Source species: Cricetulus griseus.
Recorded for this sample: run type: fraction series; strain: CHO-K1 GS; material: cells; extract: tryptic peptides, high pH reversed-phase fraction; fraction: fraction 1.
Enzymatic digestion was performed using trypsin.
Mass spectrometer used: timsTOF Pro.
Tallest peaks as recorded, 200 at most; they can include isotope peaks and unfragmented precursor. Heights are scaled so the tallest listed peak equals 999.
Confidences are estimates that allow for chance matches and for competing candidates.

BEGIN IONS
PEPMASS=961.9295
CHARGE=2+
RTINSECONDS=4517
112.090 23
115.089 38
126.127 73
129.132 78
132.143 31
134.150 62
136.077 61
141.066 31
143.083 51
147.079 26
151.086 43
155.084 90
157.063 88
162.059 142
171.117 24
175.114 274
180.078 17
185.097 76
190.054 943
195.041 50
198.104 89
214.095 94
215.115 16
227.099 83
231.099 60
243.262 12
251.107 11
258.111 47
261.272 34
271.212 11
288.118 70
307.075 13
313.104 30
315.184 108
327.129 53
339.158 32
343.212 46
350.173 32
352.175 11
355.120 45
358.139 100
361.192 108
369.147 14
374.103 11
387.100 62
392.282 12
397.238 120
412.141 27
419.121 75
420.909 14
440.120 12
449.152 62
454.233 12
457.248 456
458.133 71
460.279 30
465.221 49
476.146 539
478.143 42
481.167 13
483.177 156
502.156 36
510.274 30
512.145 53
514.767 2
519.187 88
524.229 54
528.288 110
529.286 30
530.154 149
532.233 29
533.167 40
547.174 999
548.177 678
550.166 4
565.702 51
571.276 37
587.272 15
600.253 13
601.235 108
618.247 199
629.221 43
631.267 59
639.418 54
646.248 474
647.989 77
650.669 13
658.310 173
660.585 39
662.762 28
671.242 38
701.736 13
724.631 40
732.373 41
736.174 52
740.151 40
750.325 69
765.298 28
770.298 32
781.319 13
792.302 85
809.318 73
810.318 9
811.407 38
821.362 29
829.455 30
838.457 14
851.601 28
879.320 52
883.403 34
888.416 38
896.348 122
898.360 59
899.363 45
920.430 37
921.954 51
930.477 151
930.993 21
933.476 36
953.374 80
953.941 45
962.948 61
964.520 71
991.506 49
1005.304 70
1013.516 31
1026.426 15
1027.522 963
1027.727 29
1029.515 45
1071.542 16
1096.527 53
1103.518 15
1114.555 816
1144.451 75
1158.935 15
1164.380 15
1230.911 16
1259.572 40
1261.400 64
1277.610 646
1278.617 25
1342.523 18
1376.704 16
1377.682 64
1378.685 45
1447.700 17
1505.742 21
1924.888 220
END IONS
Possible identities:
#1 [+42.0106]-M[+15.9949]DNGAVYSPTTEAAPGAGR: 99%
Modifications: acetylation on the N-terminus and oxidation on M1 | Elemental formula: C79H123N23O31S | Theoretical neutral mass: 1921.8476 Da | Precursor mass error: -1.6 ppm | Bond coverage: 10 of 18 | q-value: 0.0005 | Order not shown by the fragments: D2-N3, T10-A13, P15-R19
Identified fragments: {"457.248": "y5", "528.288": "y6", "930.477": "y10", "1027.522": "y11", "1114.555": "y12", "1277.610": "y13", "1376.704": "y14", "1447.700": "y15", "190.054": "b1", "419.121": "b3", "476.146": "b4", "547.174": "b5", "646.248": "b6", "809.318": "b7", "896.348": "b8", "215.115": "y2-NH3", "811.407": "y9-H2O", "1096.527": "y12-H2O", "458.133": "b4-H2O", "530.154": "b5-NH3", "629.221": "b6-NH3", "792.302": "b7-NH3", "879.320": "b8-NH3", "162.059": "a1", "519.187": "a5", "781.319": "a7", "143.083": "internal AA", "231.099": "internal TE", "350.173": "internal VYS", "358.139": "internal DNGA", "571.276": "internal PTTEAA", "136.077": "imm(Y)", "126.127": "reporter", "129.132": "reporter", "132.143": "reporter", "134.150": "reporter", "548.177": "b5 13C", "810.318": "b7 13C", "1278.617": "y13 13C"}